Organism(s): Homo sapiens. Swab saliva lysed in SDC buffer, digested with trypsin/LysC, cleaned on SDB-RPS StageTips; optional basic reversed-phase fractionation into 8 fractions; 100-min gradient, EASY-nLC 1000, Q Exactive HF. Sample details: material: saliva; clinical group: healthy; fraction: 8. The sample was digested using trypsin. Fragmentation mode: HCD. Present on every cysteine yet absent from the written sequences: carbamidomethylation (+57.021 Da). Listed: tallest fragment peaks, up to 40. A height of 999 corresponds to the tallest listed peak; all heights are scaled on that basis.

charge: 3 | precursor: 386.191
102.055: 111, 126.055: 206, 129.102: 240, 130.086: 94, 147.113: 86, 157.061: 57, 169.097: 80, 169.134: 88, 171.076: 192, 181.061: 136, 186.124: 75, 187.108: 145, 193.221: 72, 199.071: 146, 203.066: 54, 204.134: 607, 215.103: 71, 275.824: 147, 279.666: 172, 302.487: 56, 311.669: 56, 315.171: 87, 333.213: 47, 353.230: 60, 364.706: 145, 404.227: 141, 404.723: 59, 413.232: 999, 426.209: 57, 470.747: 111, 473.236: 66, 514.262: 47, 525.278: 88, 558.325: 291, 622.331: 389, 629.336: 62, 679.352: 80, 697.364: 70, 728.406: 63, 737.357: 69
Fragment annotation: 147.113 = y1+ | 204.134 = y2+ | 473.236 = y5+ | 629.336 = y6+ | 315.171 = y6++ | 728.406 = y7+ | 364.706 = y7++ | 413.232 = y8++ | 275.824 = y8+++ | 470.747 = y9++ | 514.262 = y10++ | 129.102 = y1-H2O+ | 130.086 = y1-NH3+ | 186.124 = y2-H2O+ | 187.108 = y2-NH3+ | 404.227 = y8-H2O++ | 404.723 = y8-NH3++ | 199.071 = b2-H2O+ | 102.055 = a1+ | 203.066 = int SD | 353.230 = int PVR | 426.209 = int RGPD | 622.331 = int PVRGPD
Rank 1: ESDPVRGPDGK [near certain]
Calculated mass: 1155.5520 Da; Explained intensity: 69%; Bonds covered: 8 of 10; Protein match: Serine protease inhibitor Kazal-type 5 (SPINK5, Q9NQ38); Protein positions: 791-801; Protein's organism: Homo sapiens; Observed mass: 1155.551 Da